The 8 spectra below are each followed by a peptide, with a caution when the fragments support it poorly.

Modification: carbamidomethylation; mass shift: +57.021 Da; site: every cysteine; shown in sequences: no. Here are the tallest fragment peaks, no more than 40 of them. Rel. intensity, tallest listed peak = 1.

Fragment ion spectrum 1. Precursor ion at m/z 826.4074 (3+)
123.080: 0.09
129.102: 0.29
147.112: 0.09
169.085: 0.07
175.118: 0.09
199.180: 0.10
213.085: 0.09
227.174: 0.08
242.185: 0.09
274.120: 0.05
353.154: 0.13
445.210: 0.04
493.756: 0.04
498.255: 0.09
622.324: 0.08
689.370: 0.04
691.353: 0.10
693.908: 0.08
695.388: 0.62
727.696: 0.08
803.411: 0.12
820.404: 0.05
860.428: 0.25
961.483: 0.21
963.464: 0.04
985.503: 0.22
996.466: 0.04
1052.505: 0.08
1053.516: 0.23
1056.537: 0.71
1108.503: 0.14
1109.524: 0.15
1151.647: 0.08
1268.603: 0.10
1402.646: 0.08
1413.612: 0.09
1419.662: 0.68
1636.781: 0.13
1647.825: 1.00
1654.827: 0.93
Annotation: b10+ at 1056.54, y12+ at 1419.66, y7+ at 860.43, b9+ at 985.50, y8+ at 961.48, y9+ at 1108.50, y6+ at 803.41, b12+ at 1268.60, a2+ at 199.18, y1+ at 175.12, b2+ at 227.17, y12-NH3+ at 1402.65, y5+ at 689.37
Candidates, best first:
  LIQRGSNTDAPDVM[+15.9949]TGNCLLQR at M+2, 0.90
Theoretical neutral mass: 2474.2006 Da | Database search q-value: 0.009 | Protein: Rabankyrin-5 (Ankfy1, Q810B6) | Protein's organism: Mus musculus

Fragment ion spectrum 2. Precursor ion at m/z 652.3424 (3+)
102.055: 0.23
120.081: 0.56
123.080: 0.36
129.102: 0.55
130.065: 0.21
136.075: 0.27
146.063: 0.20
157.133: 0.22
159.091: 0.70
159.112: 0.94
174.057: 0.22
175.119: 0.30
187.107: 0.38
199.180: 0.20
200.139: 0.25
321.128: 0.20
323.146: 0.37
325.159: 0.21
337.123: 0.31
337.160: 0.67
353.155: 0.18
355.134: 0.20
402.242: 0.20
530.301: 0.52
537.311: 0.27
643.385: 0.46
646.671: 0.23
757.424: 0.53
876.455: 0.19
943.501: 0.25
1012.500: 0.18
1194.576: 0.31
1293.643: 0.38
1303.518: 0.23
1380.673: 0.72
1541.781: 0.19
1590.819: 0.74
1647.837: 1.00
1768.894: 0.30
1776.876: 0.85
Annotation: a2+ at 159.11, imm W at 159.09, y6+ at 757.42, y4+ at 530.30, y5+ at 643.39, b2+ at 187.11, y1+ at 175.12, y13+ at 1768.89, y7+ at 943.50, imm E at 102.06, precursor-NH3+++ at 646.67, y3+ at 402.24, y11+ at 1541.78, b8+ at 1012.50
Candidates, best first:
  SVNIK[+68.0262]EICWNLQNIR, 0.85
  something else, 0.15
Theoretical neutral mass: 1954.0095 Da | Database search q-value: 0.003

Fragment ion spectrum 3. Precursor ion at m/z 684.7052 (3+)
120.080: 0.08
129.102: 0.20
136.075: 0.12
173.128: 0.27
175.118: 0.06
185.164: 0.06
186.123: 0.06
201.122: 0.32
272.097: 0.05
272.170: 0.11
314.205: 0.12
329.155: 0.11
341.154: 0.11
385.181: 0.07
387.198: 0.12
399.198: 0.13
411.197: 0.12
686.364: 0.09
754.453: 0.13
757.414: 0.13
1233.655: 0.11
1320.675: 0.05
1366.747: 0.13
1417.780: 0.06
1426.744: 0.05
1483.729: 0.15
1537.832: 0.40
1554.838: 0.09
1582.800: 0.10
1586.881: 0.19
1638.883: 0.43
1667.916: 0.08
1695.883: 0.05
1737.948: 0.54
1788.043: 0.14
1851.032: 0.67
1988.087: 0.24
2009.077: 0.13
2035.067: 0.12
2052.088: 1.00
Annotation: precursor+ at 2052.09, y2+ at 272.17, y13+ at 1554.84, y14+ at 1667.92, b4+ at 385.18, y1+ at 175.12, y12+ at 1426.74, b3+ at 272.10
Candidates, best first:
  [+43.0058]-GNGLIKVNGRPLEM[+15.9949]IEPR, 0.35
  something else, 0.65

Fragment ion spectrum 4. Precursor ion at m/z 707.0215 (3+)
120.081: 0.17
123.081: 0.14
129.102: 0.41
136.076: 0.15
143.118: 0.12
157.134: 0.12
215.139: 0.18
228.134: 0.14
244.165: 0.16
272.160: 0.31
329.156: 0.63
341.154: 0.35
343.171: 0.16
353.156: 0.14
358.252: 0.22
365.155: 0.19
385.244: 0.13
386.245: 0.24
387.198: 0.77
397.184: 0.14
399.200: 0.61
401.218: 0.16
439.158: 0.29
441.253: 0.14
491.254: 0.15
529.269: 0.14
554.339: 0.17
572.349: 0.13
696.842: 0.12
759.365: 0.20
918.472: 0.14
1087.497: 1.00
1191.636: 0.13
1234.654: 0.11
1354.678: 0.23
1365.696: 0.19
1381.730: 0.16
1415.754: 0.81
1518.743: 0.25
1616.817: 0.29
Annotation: none
Candidates, best first: none found

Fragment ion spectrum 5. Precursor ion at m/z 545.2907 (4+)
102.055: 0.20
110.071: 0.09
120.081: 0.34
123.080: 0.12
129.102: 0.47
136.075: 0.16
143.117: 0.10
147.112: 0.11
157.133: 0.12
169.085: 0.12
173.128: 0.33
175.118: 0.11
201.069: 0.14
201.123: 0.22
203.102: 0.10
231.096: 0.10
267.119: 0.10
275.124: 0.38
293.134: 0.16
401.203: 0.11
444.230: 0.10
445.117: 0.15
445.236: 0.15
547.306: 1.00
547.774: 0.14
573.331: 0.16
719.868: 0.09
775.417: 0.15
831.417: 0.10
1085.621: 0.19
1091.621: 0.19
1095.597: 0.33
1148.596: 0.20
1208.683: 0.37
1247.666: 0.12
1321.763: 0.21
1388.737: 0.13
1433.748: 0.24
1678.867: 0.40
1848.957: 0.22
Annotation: none
Candidates, best first: unknown

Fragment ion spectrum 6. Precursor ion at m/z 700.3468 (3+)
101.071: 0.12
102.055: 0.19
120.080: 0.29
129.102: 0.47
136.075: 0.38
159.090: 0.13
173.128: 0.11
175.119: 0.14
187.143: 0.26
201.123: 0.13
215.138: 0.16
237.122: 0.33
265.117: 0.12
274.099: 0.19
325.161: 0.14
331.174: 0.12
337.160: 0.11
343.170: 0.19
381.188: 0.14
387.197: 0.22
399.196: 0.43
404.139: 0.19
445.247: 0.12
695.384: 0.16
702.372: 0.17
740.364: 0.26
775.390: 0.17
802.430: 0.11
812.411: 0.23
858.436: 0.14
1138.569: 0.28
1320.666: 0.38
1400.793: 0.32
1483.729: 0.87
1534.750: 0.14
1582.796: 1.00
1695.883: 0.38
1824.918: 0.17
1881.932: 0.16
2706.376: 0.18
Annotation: y13+ at 1582.80, y12+ at 1483.73, y11+ at 1320.67, y14+ at 1695.88, imm Y at 136.08, imm F at 120.08, imm E at 102.06, b4+ at 404.14, y15+ at 1824.92, y16+ at 1881.93, y1+ at 175.12, imm Q at 101.07
Candidates, best first:
  [+43.0058]-SSGEIVYCGQVFEKSPLR, 0.25
  something else, 0.75

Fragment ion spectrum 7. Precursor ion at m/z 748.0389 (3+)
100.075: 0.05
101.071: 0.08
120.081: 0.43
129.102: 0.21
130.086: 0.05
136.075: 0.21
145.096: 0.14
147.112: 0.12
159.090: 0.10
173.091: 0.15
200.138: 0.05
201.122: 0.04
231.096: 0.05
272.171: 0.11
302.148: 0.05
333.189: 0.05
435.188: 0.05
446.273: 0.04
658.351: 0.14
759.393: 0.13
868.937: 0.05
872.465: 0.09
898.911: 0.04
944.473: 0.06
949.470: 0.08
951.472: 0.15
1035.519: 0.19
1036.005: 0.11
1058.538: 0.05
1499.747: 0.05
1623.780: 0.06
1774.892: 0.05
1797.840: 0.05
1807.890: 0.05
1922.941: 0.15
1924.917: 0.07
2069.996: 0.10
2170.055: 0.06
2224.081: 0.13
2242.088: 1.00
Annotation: none
Candidates, best first: unassigned

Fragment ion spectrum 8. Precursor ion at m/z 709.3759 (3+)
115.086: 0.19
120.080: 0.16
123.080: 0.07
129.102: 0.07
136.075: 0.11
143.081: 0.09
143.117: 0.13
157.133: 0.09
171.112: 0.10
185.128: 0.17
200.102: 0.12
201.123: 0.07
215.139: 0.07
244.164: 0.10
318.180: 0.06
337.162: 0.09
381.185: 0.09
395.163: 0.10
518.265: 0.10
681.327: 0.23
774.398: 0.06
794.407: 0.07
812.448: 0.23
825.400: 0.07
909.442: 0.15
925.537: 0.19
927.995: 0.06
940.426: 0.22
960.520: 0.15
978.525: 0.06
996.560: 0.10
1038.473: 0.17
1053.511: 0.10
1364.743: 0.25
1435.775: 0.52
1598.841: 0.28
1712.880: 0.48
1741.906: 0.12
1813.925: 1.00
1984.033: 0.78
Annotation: y16+ at 1813.93, y18+ at 1984.03, y13+ at 1435.78, y15+ at 1712.88, y14+ at 1598.84, y12+ at 1364.74, a1+ at 115.09, int. LA at 185.13, int. GL-CO at 143.12, b2+ at 200.10, imm Y at 136.08, int. GL at 171.11, b1+ at 143.08, int. LA-CO at 157.13, int. LT at 215.14
Candidates, best first:
  [+43.0058]-VGLTNYAAAYCTGLLLARR, 0.35
  something else, 0.65

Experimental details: The study's record names Homo sapiens and Mus musculus. Polysome or detergent-resistant aggregate proteins precipitated with methanol-chloroform, reduced, alkylated and trypsin digested in urea. Peptides were separated by nanoLC on a C18 EASY-Spray column and analysed by data-dependent MS/MS on a Q Exactive Plus or Orbitrap Elite. Cleaved with trypsin. The peak lists were processed by MaxQuant, which moves fragments of known charge to their 1+ m/z.